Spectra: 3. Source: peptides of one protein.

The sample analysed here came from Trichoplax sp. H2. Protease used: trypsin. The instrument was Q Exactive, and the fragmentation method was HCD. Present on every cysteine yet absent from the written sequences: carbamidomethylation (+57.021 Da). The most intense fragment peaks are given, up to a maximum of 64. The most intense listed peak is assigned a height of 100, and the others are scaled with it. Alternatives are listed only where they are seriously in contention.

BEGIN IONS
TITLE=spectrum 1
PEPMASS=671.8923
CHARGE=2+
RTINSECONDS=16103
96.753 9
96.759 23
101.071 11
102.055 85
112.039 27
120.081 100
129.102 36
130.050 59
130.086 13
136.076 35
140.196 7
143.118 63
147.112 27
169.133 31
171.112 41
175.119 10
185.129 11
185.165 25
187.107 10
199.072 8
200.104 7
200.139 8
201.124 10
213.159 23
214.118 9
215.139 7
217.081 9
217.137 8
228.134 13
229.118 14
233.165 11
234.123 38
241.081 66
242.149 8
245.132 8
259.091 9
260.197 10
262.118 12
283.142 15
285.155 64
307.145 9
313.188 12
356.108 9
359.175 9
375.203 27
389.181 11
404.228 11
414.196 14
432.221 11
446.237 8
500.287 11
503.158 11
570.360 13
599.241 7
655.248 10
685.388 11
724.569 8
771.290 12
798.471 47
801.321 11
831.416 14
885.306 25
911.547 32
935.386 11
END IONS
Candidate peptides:
- AVNFILDNPVIK	99%
What each peak is: 120.081 (Imm-F), 129.102 (y1-H2O), 130.086 (y1-NH3), 143.118 (a2), 147.112 (y1), 171.112 (b2), 260.197 (y2), 285.155 (b3), 375.203 (NFI internal), 404.228 (a4), 432.221 (b4), 570.360 (y5), 685.388 (y6), 798.471 (y7), 911.547 (y8)

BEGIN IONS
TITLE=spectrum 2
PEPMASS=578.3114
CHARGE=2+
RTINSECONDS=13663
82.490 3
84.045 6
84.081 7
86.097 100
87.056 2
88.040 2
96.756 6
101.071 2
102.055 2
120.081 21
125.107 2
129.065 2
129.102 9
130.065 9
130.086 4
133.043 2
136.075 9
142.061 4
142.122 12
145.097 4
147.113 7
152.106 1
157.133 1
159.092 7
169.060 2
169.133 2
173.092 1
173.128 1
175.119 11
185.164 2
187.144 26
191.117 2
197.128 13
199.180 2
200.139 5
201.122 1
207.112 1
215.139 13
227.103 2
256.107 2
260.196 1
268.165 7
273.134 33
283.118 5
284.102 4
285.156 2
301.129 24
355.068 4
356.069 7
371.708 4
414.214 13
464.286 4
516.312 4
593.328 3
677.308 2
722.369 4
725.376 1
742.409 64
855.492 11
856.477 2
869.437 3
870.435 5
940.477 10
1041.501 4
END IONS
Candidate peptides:
- NWIPELVER	99%
What each peak is: 84.045 (Imm-E-H2O), 86.097 (Imm-L/I), 87.056 (a1), 102.055 (Imm-E), 159.092 (Imm-W), 175.119 (y1), 227.103 (PE internal), 273.134 (a2), 283.118 (b2-H2O), 284.102 (b2-NH3), 301.129 (b2), 371.708 (y6^2), 414.214 (b3), 516.312 (y4), 725.376 (y6-NH3), 742.409 (y6), 855.492 (y7)
Probable second peptide in the scan: ITAFEEGFLK (2+, m/z 577.81): 147.113 (y1), 215.139 (b2), 260.196 (y2), 464.286 (y4), 593.328 (y5), 722.369 (y6), 869.437 (y7), 940.477 (y8)

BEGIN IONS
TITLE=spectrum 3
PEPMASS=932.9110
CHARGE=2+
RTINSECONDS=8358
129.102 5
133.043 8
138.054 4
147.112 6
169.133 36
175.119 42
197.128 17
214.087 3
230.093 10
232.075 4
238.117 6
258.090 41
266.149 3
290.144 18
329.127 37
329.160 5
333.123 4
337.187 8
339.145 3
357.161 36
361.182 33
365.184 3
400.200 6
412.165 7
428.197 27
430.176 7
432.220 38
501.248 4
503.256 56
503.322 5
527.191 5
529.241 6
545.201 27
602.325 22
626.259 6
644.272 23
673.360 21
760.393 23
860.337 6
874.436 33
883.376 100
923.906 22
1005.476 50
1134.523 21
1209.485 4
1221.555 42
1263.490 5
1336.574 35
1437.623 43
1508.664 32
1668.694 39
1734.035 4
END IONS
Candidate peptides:
- VPCATDSEMNSAVAAADR	99%
What each peak is: 133.043 (Imm-C(cam)), 169.133 (a2), 175.119 (y1), 197.128 (b2), 232.075 (CA internal), 258.090 (PC internal), 290.144 (y2), 329.127 (PCA internal), 329.160 (a3), 333.123 (CAT internal), 339.145 (b3-H2O), 357.161 (b3), 361.182 (y3), 400.200 (a4), 428.197 (b4), 430.176 (PCAT internal), 432.220 (y4), 501.248 (a5), 503.256 (y5), 529.241 (b5), 545.201 (PCATD internal), 602.325 (y6), 626.259 (b6-H2O), 644.272 (b6), 673.360 (y7), 760.393 (y8), 860.337 (b8), 874.436 (y9), 883.376 (y17^2), 923.906 (precursor-H2O^2), 1005.476 (y10), 1134.523 (y11), 1221.555 (y12), 1263.490 (b12), 1336.574 (y13), 1437.623 (y14), 1508.664 (y15), 1668.694 (y16)

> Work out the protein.
methylmalonate-semialdehyde dehydrogenase (CoA acylating) (TRIADDRAFT_36962, B3RL88, Trichoplax adhaerens).

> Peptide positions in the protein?
VPCATDSEMNSAVAAADR (44-61), AVNFILDNPVIK (217-228), NWIPELVER (304-312).

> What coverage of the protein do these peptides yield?
8% of the protein: 39 of 507 residues.